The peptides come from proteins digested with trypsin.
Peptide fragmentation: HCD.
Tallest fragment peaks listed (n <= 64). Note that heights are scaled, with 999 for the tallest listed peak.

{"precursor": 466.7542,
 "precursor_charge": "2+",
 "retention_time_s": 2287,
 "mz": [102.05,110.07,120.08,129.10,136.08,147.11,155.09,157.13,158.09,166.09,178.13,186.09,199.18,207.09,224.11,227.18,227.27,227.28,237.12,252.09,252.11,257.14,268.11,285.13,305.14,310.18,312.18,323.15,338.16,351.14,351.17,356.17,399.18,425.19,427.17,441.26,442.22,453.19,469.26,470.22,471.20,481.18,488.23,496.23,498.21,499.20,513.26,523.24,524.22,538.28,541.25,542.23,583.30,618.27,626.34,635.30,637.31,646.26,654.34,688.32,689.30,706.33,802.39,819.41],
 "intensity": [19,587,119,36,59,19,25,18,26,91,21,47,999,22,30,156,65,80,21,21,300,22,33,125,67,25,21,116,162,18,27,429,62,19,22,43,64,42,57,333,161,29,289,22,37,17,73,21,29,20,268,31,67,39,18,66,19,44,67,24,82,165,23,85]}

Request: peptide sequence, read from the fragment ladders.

The precursor at m/z 466.7542, charge 2+, has a neutral mass of 931.494 Da.

y ladder, starting at 19.018 for water plus a proton, read from the C-terminus:
y1 166.09: +147.07 = F
y2 237.12: +71.03 = A
y3 351.17: +114.05 = N
y4 488.23: +137.06 = H
y5 635.30: +147.07 = F
y6 706.33: +71.03 = A
y7 819.41: +113.08 = L/I
Taking the last y ion from MH+ leaves 113.09 = L/I

The sequence assigned to this spectrum is IIAFHNAF, and its computed mass is 931.492 Da. Telling L from I takes more than these masses.

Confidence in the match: 0.99
Assigned peaks: immonium H 110.07, immonium F 120.08, int(NA-CO) 158.09, y1 166.09, int(NA) 186.09, a2 199.18, int(HN-CO) 224.11, b2 227.18, y2 237.12, int(HN) 252.11, int(FH-CO) 257.14, int(FH) 285.13, int(HNA) 323.15, y3 351.17, int(AFH) 356.17, int(FHN) 399.18, int(IAFH) 469.26, y4-H2O 470.22, y4-NH3 471.20, y4 488.23, y5-NH3 618.27, y5 635.30, y6-NH3 689.30, y6 706.33, y7-NH3 802.39, y7 819.41